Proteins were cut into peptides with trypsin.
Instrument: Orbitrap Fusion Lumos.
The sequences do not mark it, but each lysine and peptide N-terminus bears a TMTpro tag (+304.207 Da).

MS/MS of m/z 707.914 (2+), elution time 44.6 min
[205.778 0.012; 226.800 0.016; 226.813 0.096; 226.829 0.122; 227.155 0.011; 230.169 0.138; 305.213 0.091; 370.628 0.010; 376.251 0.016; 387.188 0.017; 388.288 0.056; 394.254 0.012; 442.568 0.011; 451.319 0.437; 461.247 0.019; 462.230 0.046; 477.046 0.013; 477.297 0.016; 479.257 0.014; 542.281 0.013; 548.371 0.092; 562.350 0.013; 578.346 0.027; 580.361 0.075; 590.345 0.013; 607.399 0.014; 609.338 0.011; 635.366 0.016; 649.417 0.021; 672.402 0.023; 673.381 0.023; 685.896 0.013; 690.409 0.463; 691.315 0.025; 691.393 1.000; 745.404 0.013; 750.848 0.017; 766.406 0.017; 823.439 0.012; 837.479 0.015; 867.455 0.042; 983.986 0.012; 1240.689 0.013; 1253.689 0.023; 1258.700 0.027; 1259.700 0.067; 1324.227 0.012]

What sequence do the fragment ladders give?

The precursor is at m/z 707.914, its charge is 2+, and its neutral mass is 1413.813 Da.

With water plus a proton (19.018) as the starting point, the y ladder from the C-terminus reads:
y1 451.319: +432.301 = K(+304.21)
y2 548.371: +97.052 = P
y3 649.417: +101.046 = T
y5 837.479: +188.062 = a gap consistent with G + M, or S + T
MH+ - last y ion: 577.34 = an unresolved gap

b ions: N-terminus first, starting mass one proton (1.007):
b1 376.251: +375.244 = A with the terminal +304.21
b2 477.297: +101.046 = T
b3 578.346: +101.049 = T
b4 635.366: +57.020 = G
b5 766.406: +131.040 = M
b6 867.455: +101.049 = T
Last b ion to whole peptide (MH+, less water): 529.36 = a gap consistent with K(+304.21) + P

Matched peptide: ATTGMTPK. Calculated mass: 1413.815 Da.

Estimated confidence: 0.99
Assigned peaks:
tag ion	305.21
b(1)+	376.25
y(1)+	451.32
b(2)+	477.30
y(2)+	548.37
b(3)+	578.35
b(4)+	635.37
y(3)+	649.42
b(5)+	766.41
y(5)+	837.48
b(6)+	867.46